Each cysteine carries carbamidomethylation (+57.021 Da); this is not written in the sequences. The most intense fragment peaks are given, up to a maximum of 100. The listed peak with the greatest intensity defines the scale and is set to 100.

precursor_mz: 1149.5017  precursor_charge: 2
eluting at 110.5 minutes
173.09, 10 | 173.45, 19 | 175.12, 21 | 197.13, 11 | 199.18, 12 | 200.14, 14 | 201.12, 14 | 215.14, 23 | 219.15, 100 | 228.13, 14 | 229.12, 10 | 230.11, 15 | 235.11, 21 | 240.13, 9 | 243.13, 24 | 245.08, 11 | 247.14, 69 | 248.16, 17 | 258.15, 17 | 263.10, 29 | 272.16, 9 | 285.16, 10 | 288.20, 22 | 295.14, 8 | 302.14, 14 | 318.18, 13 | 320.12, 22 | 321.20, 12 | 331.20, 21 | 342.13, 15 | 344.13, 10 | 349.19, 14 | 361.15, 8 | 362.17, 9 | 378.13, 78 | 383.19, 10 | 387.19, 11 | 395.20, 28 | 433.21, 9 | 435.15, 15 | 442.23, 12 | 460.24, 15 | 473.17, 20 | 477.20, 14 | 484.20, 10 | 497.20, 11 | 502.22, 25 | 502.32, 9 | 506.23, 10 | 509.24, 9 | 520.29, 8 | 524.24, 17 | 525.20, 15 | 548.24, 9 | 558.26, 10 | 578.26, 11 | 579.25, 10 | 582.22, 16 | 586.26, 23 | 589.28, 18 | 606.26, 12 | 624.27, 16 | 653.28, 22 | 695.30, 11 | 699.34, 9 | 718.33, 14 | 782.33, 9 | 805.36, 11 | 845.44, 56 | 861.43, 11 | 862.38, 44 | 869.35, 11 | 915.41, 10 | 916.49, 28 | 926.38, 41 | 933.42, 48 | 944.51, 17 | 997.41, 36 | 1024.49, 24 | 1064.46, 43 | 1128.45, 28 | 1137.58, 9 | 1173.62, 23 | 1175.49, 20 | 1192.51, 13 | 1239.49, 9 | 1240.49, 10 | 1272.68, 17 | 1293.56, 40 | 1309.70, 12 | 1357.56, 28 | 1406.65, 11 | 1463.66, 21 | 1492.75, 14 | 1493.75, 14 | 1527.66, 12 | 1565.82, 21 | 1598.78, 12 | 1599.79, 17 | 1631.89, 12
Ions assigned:
248.16  y2
395.20  y3
524.24  y4
653.28  y5
782.33  y6
869.35  y7
926.38  y8
997.41  y9
1128.45  y10
1357.56  y12
1527.66  y14
247.14  b2
509.24  b4
624.27  b5
331.20  y3-CH4SO
460.24  y4-CH4SO
506.23  y4-H2O
589.28  y5-CH4SO
718.33  y6-CH4SO
805.36  y7-CH4SO
862.38  y8-CH4SO
933.42  y9-CH4SO
1064.46  y10-CH4SO
1192.51  y11-CH4SO
1239.49  y11-NH3
1293.56  y12-CH4SO
1406.65  y13-CH4SO
1463.66  y14-CH4SO
606.26  b5-H2O
219.15  a2
272.16  int. GLT
318.18  int. FGL
320.12  int. DFG
361.15  int. TQM
362.17  int. VFD
378.13  int. FDD
433.21  int. DFGL
435.15  int. DDFG
477.20  int. VFDD
525.20  int. FDDF
1240.49  y11-NH3 M+1
Top candidate: FVFDDFGLTQMAGSEEEM(+15.99)TK
Certainty: high
Modifications: oxidation on M18; Share of listed intensity explained: 52%; Backbone bonds with an ion: 14 of 19; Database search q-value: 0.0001; Species: Fusobacterium nucleatum; Observed mass: 2296.989 Da; Stretches of unproven order: F1-V2, F3-D4, G7-L8, T9-Q10, T19-K20

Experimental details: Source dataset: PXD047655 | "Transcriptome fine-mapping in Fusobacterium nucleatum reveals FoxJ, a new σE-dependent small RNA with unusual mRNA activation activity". Biological source: Fusobacterium nucleatum subsp. nucleatum ATCC 23726. Enzyme: trypsin. Instrument and fragmentation method: Orbitrap Fusion, HCD.